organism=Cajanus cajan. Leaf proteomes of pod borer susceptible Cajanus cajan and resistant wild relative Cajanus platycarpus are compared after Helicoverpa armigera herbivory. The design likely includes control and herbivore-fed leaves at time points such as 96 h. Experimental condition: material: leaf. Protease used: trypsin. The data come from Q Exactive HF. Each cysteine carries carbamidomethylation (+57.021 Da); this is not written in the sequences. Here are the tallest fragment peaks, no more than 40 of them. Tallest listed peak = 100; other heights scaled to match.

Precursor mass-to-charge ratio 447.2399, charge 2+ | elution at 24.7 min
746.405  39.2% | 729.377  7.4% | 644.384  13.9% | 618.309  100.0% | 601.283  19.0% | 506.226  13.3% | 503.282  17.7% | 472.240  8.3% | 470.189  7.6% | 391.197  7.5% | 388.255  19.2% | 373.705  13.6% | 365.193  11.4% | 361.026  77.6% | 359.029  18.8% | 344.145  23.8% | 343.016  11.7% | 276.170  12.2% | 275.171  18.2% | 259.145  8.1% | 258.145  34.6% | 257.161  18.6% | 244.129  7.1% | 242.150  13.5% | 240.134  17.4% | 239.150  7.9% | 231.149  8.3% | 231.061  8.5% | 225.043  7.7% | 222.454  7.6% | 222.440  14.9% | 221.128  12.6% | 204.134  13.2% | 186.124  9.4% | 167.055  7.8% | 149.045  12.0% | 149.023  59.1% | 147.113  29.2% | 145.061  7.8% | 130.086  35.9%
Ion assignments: 130.086 y1-NH3; 147.113 y1; 231.061 DD internal; 242.150 LQ internal; 244.129 KD internal; 257.161 y2-H2O; 258.145 y2-NH3; 259.145 b2-NH3; 275.171 y2; 276.170 b2; 344.145 DDL internal; 365.193 y6-NH3^2+; 373.705 y6^2+; 388.255 y3; 391.197 b3; 472.240 KDDL internal; 503.282 y4; 506.226 b4; 601.283 y5-NH3; 618.309 y5; 729.377 y6-NH3; 746.405 y6
Possible identities: {"FKDDLQK": "99%"}
Formula: C40H64N10O13
Calculated monoisotopic mass: 892.4654 Da
Mass error: -0.2 ppm
Order not shown by the fragments: none